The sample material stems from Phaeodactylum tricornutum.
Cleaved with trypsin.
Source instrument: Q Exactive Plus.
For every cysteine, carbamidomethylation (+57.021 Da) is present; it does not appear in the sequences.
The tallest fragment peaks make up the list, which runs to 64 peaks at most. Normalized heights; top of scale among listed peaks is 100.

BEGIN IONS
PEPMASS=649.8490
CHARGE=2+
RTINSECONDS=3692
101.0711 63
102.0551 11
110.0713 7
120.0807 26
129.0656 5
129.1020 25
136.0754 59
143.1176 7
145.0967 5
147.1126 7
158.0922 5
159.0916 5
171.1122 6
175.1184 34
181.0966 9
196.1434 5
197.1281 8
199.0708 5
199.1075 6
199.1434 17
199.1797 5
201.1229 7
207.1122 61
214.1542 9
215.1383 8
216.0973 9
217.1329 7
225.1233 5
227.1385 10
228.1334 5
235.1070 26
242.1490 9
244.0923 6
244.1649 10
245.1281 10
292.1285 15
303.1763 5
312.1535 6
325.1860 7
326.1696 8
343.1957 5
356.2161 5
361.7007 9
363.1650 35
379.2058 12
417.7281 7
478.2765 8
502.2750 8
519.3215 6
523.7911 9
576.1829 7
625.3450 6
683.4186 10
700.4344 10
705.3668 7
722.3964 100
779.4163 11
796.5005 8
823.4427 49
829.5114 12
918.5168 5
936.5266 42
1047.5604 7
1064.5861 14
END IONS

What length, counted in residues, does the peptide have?
11 amino acid residues.

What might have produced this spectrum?
AYQLTPFVGFR (0.99)

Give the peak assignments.
722.3964: y6, 101.0711: immonium Q, 207.1122: a2, 136.0754: immonium Y, 823.4427: y7, 936.5266: y8, 363.1650: b3, 175.1184: y1, 235.1070: b2, 120.0807: immonium F, 292.1285: int YQ, 1064.5861: y9, 379.2058: y3, 245.1281: int PF, 181.0966: int TP-18, 242.1490: int QL, 523.7911: y9-18^2+, 361.7007: y6^2+, 214.1542: int QL-28, 197.1281: int LT-18, 215.1383: int LT, 478.2765: y4, 1047.5604: y9-17, 217.1329: int PF-28, 325.1860: int QLT-18, 705.3668: y6-17, 171.1122: int TP-28, 625.3450: y5, 199.1075: int TP, 158.0922: y1-17, 343.1957: int QLT, 918.5168: y8-18

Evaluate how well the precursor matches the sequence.
The m/z should be 649.8482 in theory, so the error is +1.2 ppm.

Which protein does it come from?
Uncharacterized protein (PHATRDRAFT_54686, B7G2A6), residues 153 to 163.